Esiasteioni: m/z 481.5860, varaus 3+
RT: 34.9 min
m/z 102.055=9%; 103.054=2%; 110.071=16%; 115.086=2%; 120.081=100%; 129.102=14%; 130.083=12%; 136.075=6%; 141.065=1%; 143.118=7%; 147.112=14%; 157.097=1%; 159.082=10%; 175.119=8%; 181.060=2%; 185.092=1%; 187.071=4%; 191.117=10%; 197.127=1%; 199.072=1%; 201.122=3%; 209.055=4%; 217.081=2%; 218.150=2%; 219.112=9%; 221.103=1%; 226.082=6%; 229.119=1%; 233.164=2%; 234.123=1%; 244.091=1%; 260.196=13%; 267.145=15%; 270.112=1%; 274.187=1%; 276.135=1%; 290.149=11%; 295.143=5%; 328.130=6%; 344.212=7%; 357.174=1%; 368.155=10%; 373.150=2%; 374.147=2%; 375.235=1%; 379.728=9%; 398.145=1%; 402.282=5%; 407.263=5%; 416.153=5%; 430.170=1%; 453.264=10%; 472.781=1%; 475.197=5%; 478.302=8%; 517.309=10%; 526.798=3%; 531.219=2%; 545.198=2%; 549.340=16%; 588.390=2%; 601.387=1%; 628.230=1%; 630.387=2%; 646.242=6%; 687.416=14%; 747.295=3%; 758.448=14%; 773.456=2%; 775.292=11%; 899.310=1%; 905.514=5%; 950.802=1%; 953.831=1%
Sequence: ENFFFAGIDKVR
Reliability: 0.99
Also possible: none
Modifications: none | Chemical formula: C68H99N17O18 | Monoisotopic mass: 1441.7354 Da | Precursor mass error: +0.5 ppm | Cleavages seen: 10 of 11 | Observed mass: 1441.736 Da | Stretches of unproven order: E1-N2
Labelled peaks: a1 at 102.055; Imm-F at 120.081; y1 at 175.119; int. FA-28 at 191.117; int. ID-28 at 201.122; int. FA at 219.112; b2-18 at 226.082; int. ID at 229.119; b2 at 244.091; y2 at 274.187; int. FAG at 276.135; int. FF at 295.143; y6^2 at 344.212; int. AGID at 357.174; b3-18 at 373.150; y7^2 at 379.728; y3 at 402.282; y8^2 at 453.264; y4 at 517.309; y9^2 at 526.798; y5 at 630.387; y6 at 687.416; y7 at 758.448; y8 at 905.514

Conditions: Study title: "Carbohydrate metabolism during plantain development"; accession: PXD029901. Source organism: Musa AAB Group. Recorded for this sample: material: fruit pulp; extract: phenol extraction, ammonium acetate precipitation, tryptic digest. The enzyme used for digestion was trypsin. Acquired on Q Exactive.